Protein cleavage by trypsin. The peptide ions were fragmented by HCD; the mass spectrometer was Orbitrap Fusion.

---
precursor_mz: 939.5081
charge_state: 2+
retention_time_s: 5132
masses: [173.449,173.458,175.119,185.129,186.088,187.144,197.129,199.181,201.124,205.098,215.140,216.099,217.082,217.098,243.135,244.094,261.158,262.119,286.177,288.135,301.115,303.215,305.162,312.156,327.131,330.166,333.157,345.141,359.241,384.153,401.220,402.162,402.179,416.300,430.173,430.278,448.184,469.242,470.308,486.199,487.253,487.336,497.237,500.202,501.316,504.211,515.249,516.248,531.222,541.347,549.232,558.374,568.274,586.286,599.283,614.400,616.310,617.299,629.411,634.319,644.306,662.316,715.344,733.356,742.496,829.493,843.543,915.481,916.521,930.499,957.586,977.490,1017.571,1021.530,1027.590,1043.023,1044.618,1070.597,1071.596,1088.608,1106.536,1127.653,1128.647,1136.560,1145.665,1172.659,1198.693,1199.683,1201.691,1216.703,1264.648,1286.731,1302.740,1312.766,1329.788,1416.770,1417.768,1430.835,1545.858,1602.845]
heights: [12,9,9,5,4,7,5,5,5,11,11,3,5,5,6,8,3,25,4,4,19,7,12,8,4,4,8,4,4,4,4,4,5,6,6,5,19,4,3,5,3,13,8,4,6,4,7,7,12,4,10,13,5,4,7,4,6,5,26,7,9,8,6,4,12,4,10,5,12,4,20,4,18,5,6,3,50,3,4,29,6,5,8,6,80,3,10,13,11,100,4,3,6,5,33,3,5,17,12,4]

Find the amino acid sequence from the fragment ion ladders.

The precursor at m/z 939.5081 with charge 2+ has a neutral mass of 1877.002 Da.

The y ions, taken from the C-terminus, build up from water plus a proton (19.018):
y2 303.215: +284.197 = tentatively K + R, order unknown
y3 416.300: +113.085 = L/I
y4 487.336: +71.036 = A
y5 558.374: +71.038 = A
y6 629.411: +71.037 = A
y7 742.496: +113.085 = L/I
y8 843.543: +101.047 = T
y9 957.586: +114.043 = N
y10 1044.618: +87.032 = S
y11 1145.665: +101.047 = T
y12 1216.703: +71.038 = A
y13 1329.788: +113.085 = L/I
y14 1430.835: +101.047 = T
y15 1545.858: +115.023 = D
Gap between the last y ion and the whole peptide (MH+): 332.15 = a stretch that the mass alone does not identify

The b ions, taken from the N-terminus, build up from a proton (1.007):
b2 205.098: +204.091 = tentatively F + G, order unknown
b3 262.119: +57.021 = G
b4 333.157: +71.038 = A
b5 448.184: +115.027 = D
b6 549.232: +101.048 = T
b7 662.316: +113.084 = L/I
b8 733.356: +71.040 = A

Together the steps give [204.091 Da]GADTLATSNTLAAAL[284.197 Da], with each open stretch written as its mass. L = Leu or Ile.

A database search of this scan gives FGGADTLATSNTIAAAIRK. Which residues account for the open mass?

FG accounts for the 204.091 gap (calc. 204.090).
RK accounts for the 284.197 gap (calc. 284.196).
The peptide's calculated mass is 1877.001 Da.

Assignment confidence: near certain
Peak labels: 1216.703 -> y12; 1145.665 -> y11; 1044.618 -> y10; 1329.788 -> y13; 629.411 -> y6; 262.119 -> b3; 957.586 -> y9; 448.184 -> b5; 301.115 -> internal GGAD; 1430.835 -> y14; 558.374 -> y5; 487.336 -> y4; 1199.683 -> y12-NH3; 742.496 -> y7; 531.222 -> b6-H2O; 305.162 -> a4; 1545.858 -> y15; 215.140 -> internal TL; 205.098 -> b2; 843.543 -> y8; 549.232 -> b6; 1198.693 -> y12-H2O; 644.306 -> b7-H2O; 1128.647 -> y11-NH3; 662.316 -> b7; 333.157 -> b4; 244.094 -> internal GAD; 312.156 -> internal DTL-H2O; 303.215 -> y2; 634.319 -> a7; 187.144 -> internal TL-CO; 715.344 -> b8-H2O; 416.300 -> y3; 1027.590 -> y10-NH3; 430.173 -> b5-H2O; 185.129 -> internal LA; 197.129 -> internal TL-H2O; 1127.653 -> y11-H2O; 217.082 -> internal DT; 1312.766 -> y13-NH3; 345.141 -> internal GADT; 186.088 -> internal GGA; 733.356 -> b8; 330.166 -> internal DTL; 541.347 -> y5-NH3; 930.499 -> precursor-H2O^2+; 286.177 -> internal TLA; 216.099 -> internal NT; 470.308 -> y4-NH3